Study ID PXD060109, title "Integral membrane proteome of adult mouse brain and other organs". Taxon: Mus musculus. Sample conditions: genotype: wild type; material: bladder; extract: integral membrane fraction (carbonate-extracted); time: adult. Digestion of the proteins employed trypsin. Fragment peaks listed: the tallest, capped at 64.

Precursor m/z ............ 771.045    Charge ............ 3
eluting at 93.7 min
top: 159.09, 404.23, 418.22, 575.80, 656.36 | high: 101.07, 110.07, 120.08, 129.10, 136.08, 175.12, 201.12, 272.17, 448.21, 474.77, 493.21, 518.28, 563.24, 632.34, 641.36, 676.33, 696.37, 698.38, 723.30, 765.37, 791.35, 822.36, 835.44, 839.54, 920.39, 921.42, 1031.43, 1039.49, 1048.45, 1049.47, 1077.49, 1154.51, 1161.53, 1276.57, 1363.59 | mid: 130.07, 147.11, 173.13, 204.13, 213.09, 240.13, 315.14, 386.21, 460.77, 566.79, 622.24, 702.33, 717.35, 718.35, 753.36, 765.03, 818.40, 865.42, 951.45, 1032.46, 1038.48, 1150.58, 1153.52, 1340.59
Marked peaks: 175.12 is y1 | 448.21 is y3 | 563.24 is y4 | 676.33 is y5 | 791.35 is y6 | 920.39 is y7 | 1048.45 is y8 | 1161.53 is y9 | 1276.57 is y10 | 1363.59 is y11 | 641.36 is b5 | 698.38 is b6 | 835.44 is b7 | 418.22 is b7++ | 474.77 is b8++ | 518.28 is b9++ | 1150.58 is b10 | 575.80 is b10++ | 632.34 is b11++ | 696.37 is b12++ | 818.40 is b14++ | 1031.43 is y8-NH3 | 566.79 is b10-H2O++ | 765.03 is prec-H2O+++ | 765.37 is prec-NH3+++ | 173.13 is internal-IS-CO | 201.12 is internal-IS | 101.07 is Q immonium | 110.07 is H immonium
Likeliest peptide: IRELEGHISDLQEDLDSE(+57.02)R [more likely than not, 70%]
Observed mass: 2310.113 Da